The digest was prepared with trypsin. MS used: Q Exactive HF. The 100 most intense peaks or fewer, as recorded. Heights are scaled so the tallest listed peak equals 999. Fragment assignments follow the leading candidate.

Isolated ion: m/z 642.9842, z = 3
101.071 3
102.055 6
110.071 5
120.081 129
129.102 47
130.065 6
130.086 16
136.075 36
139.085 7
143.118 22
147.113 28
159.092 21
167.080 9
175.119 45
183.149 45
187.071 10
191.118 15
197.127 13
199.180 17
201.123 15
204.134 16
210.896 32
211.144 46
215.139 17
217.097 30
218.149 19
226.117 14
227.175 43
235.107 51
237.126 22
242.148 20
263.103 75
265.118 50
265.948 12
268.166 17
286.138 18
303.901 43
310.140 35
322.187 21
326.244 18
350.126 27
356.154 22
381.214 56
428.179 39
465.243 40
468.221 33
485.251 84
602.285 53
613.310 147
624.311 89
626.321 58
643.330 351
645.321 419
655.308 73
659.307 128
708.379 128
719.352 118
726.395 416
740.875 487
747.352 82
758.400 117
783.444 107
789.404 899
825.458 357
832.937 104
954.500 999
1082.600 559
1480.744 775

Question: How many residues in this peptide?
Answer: It has 15 residues.

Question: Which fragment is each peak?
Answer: y1 +R = 175.119; y2 +F = 322.187; y3 +Y = 485.251; y4 +Q = 613.310; y5 +L = 726.395; y6 +V = 825.458; y7 +E = 954.500; y8 +K = 1082.600; y11 +PDW = 1480.744; y11^2 = 740.875; y12^2 +P = 789.404; y13^2 +S = 832.937; b2 +FD = 263.103; y3-NH3 = 468.221; y9-NH3^2 = 626.321; a2 = 235.107; internal-LQ = 242.148; internal-PPD = 310.140; internal-PPDWK = 624.311; immonium Q = 101.071; immonium E = 102.055; immonium F = 120.081; immonium Y = 136.075; immonium W = 159.092

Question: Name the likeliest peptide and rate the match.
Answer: FDSPPDWKEVLQYFR
Match confidence: very high
Not ruled out: none